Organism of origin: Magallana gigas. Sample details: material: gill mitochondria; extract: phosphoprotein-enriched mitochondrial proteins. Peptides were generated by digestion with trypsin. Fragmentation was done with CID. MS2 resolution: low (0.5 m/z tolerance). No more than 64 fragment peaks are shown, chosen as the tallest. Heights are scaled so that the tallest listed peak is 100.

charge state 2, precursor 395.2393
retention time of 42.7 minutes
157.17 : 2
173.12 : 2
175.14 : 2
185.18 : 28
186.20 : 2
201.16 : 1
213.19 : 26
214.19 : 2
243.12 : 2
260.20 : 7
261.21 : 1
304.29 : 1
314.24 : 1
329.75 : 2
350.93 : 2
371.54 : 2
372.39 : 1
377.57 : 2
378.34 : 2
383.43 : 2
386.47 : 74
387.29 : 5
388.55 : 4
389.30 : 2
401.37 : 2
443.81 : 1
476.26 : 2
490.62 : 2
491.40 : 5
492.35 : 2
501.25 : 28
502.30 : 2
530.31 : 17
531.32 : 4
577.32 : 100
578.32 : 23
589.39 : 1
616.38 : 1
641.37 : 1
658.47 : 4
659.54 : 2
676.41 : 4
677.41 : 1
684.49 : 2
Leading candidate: ISSIEIK
Certainty: weak
Other candidates: TVISEIK (weak)
More than one peptide fits the precursor and some of the fragments.
Observed mass: 788.464 Da
Peak assignments under the best match:
- 676.41: y6
- 530.31: b5
- 658.47: y6-H2O
- 386.47: p-H2O^2+
- 531.32: b5 13C
- 659.54: y6-H2O 13C
- 677.41: y6 13C